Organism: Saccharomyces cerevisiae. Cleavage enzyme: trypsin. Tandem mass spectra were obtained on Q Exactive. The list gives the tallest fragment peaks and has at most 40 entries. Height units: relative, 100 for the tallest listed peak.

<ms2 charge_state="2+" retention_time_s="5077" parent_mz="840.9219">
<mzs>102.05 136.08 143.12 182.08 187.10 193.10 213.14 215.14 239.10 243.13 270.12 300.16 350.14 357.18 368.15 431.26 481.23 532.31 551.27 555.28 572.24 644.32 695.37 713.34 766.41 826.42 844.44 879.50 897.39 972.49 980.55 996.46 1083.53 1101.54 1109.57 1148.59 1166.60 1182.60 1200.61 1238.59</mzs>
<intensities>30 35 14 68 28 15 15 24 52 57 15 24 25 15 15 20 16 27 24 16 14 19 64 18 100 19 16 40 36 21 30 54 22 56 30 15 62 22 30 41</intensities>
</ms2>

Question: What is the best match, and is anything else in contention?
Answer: {"LSSELNSLQEVLEGY": "firm, 99%"}

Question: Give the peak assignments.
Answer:
182.08  y1
1101.54  b10
239.10  y2
136.08  imm. Y
102.05  imm. E
1200.61  b11
350.14  y3-H2O
300.16  internal LEG
1083.53  b10-H2O
1182.60  b11-H2O
972.49  b9
644.32  b6
713.34  b7-H2O
844.44  b8
481.23  y4
357.18  internal ELN
368.15  y3